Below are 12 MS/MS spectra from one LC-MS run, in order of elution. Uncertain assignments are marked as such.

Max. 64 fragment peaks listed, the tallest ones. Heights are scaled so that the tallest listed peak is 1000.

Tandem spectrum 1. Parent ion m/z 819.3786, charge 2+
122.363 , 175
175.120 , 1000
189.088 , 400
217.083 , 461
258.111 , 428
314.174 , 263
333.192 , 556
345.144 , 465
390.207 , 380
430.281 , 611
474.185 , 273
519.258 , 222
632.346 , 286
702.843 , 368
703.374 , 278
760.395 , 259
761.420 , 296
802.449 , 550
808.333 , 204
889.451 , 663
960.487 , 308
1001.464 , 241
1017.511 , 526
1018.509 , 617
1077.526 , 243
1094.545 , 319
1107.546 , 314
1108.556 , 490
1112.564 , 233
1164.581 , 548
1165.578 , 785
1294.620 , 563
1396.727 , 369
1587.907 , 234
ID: SEQEFQEQLE(cam)SAR - moderate, 75%
Fragment assignments:
175.120 y1
189.088 a2
217.083 b2
258.111 int. EQ
333.192 y3
345.144 b3
474.185 b4
519.258 y4
632.346 y5
702.843 y11-17^2
760.395 y6
889.451 y7
1017.511 y8
1018.509 y8 M+1
1164.581 y9
1165.578 y9 M+1

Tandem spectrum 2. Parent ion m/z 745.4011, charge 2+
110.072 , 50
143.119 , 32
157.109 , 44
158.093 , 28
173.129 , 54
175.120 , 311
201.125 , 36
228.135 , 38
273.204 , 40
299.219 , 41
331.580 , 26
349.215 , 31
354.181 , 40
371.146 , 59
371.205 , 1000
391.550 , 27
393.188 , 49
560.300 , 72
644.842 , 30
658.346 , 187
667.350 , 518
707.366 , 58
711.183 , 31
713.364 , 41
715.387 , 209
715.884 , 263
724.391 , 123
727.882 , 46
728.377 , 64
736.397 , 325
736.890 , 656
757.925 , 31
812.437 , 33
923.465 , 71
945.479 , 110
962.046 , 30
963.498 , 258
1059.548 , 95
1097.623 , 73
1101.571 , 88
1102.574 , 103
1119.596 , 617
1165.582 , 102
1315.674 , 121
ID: RVDPVYIHLAER + a sodium ion in place of a proton (+21.982 Da) (site open) - weak, 40%
Fragment assignments:
110.072 immonium H
157.109 y1-18
158.093 y1-17
175.120 y1
354.181 b3-17
371.205 b3
560.300 y9^2
658.346 b11^2
667.350 y11^2
713.364 b6-17
736.397 precursor-18^2
736.890 precursor-17^2
923.465 y7
963.498 b8-17
1101.571 y9-18
1102.574 y9-17
1119.596 y9
1315.674 b11

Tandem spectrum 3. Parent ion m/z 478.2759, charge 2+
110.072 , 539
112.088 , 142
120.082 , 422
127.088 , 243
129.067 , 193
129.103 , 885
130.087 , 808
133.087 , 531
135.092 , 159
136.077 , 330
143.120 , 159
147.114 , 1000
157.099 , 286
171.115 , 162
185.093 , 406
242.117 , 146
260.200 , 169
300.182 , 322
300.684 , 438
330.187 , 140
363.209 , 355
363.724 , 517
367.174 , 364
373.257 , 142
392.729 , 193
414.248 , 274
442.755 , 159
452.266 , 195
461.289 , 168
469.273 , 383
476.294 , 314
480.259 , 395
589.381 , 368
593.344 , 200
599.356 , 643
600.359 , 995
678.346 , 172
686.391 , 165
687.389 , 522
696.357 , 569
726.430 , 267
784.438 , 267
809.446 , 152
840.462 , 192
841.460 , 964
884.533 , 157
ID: AGTHILCIK - very strong, 99%
Fragment assignments:
110.072 immonium H
129.067 b2
129.103 y1-18
130.087 y1-17
147.114 y1
260.200 y2
330.187 int. ILC
363.209 y3
363.724 y6^2
367.174 b4
414.248 y7^2
442.755 y8^2
452.266 a5
469.273 precursor-18^2
476.294 y4
480.259 b5
589.381 y5
593.344 b6
678.346 b7-18
696.357 b7
726.430 y6
809.446 b8

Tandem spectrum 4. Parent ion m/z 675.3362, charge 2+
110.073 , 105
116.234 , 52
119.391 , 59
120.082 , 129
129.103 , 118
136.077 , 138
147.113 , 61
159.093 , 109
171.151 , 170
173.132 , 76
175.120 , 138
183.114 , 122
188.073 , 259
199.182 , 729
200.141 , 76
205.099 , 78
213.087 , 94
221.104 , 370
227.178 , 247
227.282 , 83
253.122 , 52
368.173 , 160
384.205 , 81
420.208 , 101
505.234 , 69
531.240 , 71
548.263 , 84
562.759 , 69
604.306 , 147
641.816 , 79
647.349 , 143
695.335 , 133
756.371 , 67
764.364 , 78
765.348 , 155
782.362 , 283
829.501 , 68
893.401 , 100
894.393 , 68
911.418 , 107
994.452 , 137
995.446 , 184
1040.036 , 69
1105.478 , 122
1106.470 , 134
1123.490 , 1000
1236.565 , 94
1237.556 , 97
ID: LLET(-h2o)ESFQMNR - moderate, 80% or LLETE(-h2o)SFQMNR - very weak, 5%
Positional isomers that this scan does not fully resolve.
Fragment assignments for the first candidate:
120.082 immonium F
175.120 y1
199.182 a2
213.087 int. ET(-h2o)
227.178 b2
420.208 y3
531.240 y4-17
548.263 y4
695.335 y5
764.364 y6-18
765.348 y6-17
782.362 y6
893.401 y7-18
894.393 y7-17
911.418 y7
994.452 y8
1105.478 y9-18
1106.470 y9-17
1123.490 y9
1236.565 y10

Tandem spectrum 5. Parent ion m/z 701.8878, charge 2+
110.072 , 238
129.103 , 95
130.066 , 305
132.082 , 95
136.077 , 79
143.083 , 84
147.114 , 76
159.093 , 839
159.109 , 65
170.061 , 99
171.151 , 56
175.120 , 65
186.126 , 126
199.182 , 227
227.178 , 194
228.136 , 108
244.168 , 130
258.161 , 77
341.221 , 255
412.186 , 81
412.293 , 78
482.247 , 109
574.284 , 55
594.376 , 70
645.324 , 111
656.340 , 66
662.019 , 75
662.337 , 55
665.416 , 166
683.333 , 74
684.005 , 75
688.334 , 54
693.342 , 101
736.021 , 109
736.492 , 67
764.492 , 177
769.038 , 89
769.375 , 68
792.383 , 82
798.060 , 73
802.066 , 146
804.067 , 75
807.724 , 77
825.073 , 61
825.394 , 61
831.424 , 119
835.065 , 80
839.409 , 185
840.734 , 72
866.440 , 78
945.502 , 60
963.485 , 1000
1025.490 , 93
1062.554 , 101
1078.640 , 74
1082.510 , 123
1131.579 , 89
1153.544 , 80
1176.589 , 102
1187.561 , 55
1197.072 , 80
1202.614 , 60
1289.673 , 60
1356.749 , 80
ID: ILNVPQE(cam)LYEK - very weak, 35% or ILNVPQELYE(cam)K - very weak, 35%
Positional isomers that this scan does not fully resolve.
Fragment assignments for the first candidate:
129.103 y1-18
136.077 immonium Y
147.114 y1
199.182 a2
227.178 b2
341.221 b3
412.186 int. PQE(cam)
482.247 y7^2
688.334 int. PQE(cam)LY
866.440 y6
963.485 y7
1062.554 y8
1176.589 y9
1289.673 y10

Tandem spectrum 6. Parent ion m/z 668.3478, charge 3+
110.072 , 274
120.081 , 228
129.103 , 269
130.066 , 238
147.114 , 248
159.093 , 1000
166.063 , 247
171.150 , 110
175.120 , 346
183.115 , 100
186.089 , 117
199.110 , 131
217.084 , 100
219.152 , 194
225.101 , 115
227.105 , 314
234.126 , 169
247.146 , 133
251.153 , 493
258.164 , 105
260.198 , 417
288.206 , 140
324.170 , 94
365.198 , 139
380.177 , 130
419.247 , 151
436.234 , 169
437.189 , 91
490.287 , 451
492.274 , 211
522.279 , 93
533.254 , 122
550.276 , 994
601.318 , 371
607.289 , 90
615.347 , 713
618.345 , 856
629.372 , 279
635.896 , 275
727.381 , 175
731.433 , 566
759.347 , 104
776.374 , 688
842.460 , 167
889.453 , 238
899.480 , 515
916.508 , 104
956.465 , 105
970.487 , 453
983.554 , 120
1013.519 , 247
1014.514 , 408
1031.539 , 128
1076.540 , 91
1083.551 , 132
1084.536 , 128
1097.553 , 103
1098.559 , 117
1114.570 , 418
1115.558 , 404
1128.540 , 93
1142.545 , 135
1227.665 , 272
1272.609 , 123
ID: IHNANPELT(-h2o)DGQIQAMLR - moderate, 70% or IHNANPELTD(-h2o)GQIQAMLR - very weak, 20%
Positional isomers that this scan does not fully resolve.
Fragment assignments for the first candidate:
110.072 immonium H
175.120 y1
186.089 int. NA
199.110 int. PE-28
227.105 int. PE
251.153 b2
288.206 y2
324.170 b6^2
365.198 b3
380.177 b7-17^2
419.247 y3
436.234 b4
490.287 y4
522.279 a5
533.254 b5-17
550.276 b5
601.318 y5-17
618.345 y5
727.381 y13^2
731.433 y6
759.347 b7-17
776.374 b7
842.460 y7-17
889.453 b8
899.480 y8-17
916.508 y8
1013.519 y9-18
1014.514 y9-17
1031.539 y9
1097.553 y10-17
1098.559 y10-17 M+1
1114.570 y10
1227.665 y11
1272.609 b12

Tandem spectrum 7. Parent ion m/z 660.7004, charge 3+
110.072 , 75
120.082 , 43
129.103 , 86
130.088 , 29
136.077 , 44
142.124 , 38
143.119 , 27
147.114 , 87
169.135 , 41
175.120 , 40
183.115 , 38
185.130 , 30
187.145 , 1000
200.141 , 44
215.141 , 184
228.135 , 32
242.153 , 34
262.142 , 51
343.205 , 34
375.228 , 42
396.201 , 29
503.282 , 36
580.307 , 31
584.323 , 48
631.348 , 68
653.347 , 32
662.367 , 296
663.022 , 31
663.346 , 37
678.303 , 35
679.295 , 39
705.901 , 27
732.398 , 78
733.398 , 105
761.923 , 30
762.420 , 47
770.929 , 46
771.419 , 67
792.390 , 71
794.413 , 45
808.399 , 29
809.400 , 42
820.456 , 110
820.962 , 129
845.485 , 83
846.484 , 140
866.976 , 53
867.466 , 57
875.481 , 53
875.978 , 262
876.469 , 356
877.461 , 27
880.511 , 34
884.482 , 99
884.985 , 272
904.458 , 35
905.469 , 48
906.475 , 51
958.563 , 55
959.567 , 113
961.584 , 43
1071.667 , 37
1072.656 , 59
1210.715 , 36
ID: TIQVENSHLILTGAGALN(deam)K - very strong, 99%
Fragment assignments:
110.072 immonium H
129.103 y1-18
130.088 y1-17
147.114 y1
187.145 a2
215.141 b2
242.153 int. GAL
262.142 y2
343.205 b3
375.228 y3
503.282 y5
631.348 y7
732.398 y8
845.485 y9
958.563 y10
1071.667 y11

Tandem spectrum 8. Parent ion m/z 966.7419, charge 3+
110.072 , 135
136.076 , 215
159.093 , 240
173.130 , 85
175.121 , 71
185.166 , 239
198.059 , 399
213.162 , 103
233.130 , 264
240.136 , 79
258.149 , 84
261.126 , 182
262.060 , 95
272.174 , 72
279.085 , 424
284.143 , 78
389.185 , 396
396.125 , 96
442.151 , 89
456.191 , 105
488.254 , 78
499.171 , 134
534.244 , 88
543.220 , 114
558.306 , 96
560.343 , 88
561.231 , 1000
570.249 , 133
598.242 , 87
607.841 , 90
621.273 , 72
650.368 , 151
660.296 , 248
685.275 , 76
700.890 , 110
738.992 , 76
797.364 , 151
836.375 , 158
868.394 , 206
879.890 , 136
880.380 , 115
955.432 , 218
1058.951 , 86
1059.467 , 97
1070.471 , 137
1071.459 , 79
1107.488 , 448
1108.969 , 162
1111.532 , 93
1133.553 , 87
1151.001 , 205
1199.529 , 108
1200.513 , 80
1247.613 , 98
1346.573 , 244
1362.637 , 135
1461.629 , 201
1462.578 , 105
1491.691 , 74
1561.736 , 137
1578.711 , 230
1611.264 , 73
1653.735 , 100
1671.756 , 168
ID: no reliable match

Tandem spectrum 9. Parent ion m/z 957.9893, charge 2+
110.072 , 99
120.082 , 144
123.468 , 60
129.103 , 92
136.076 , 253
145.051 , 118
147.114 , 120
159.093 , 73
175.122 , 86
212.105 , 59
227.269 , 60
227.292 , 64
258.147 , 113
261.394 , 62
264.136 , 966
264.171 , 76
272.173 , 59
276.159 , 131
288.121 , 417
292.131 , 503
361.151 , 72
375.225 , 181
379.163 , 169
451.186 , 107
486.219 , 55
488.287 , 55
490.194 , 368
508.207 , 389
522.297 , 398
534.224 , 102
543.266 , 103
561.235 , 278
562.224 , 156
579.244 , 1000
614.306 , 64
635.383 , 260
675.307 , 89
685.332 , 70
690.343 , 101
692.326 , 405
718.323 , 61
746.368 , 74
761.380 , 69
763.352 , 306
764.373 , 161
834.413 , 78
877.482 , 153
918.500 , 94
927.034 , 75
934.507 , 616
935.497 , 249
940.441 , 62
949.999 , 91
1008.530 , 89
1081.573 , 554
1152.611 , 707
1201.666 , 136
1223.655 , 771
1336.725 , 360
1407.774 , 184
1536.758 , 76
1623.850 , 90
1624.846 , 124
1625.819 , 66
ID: (cam)-AYSEALAAFGNGALFVEK - weak, 60%
Fragment assignments:
120.082 immonium F
129.103 y1-18
136.076 immonium Y
147.114 y1
258.147 y2-18
264.136 a2
276.159 y2
288.121 int. SEA
292.131 b2
361.151 b3-18
375.225 y3
379.163 b3
451.186 int. YSEA
490.194 b4-18
508.207 b4
522.297 y4
561.235 b5-18
579.244 b5
635.383 y5
692.326 b6
834.413 b8
877.482 y8
934.507 y9
1081.573 y10
1152.611 y11
1223.655 y12
1336.725 y13
1407.774 y14
1623.850 y16
1624.846 y16 M+1

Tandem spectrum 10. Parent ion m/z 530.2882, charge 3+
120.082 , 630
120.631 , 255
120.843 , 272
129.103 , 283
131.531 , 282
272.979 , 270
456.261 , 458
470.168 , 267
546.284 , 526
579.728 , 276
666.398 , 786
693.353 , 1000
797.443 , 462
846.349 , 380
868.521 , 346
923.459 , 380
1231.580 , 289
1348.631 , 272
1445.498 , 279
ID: REGLPLMVFANWR - strong, 90%
Fragment assignments:
120.082 immonium F
456.261 b4
546.284 y4
666.398 b6
693.353 y5
797.443 b7
923.459 y7

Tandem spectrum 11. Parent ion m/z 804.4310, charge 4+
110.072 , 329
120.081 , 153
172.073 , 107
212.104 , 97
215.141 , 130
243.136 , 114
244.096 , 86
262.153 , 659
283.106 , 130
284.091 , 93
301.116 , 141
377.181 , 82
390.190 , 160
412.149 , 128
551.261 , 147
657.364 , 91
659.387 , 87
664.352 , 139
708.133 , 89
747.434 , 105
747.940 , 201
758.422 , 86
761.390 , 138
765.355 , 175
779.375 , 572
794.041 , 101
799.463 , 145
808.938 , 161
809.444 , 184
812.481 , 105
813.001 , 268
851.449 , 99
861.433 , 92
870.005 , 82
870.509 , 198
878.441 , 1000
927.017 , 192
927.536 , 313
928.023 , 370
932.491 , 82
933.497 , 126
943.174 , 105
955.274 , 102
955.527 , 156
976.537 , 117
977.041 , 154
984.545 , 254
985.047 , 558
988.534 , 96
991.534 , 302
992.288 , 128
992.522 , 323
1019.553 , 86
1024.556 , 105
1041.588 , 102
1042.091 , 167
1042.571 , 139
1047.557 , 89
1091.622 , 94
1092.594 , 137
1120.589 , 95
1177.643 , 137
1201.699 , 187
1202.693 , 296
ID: none found

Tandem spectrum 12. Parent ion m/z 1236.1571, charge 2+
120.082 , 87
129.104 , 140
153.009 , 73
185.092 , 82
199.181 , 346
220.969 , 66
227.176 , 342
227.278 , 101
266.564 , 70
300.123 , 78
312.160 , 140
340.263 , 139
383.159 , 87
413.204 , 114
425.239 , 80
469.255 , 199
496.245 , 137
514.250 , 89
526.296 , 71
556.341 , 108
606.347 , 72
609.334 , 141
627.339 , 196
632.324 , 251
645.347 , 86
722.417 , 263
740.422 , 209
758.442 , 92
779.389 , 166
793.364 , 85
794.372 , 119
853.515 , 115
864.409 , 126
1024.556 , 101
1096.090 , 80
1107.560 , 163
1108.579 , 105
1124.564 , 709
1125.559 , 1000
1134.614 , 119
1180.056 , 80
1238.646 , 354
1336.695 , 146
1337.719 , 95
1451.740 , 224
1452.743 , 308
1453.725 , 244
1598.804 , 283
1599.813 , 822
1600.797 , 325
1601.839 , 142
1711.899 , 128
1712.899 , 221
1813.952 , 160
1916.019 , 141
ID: LILSETTIFDVLPTFFYHANK as its M+2 isotope - strong, 90%
Fragment assignments:
120.082 immonium F
129.104 y1-18
199.181 a2
227.176 b2
340.263 b3
469.255 y4
556.341 b5
632.324 y5
740.422 b7-18
758.442 b7
779.389 y6
853.515 b8-18
1096.090 b19-18^2
1124.564 y9
1125.559 y9 M+1
1336.695 y11
1451.740 y12
1452.743 y12 M+1
1598.804 y13
1599.813 y13 M+1
1711.899 y14
1712.899 y14 M+1

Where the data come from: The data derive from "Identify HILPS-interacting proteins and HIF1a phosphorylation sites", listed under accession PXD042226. Organism: Homo sapiens. The sample: material: RNA pull-down eluate; treatment: bait: biotinylated antisense HILPS RNA (control). Cleavage enzyme: trypsin. Note that the data were acquired on Q Exactive with HCD fragmentation.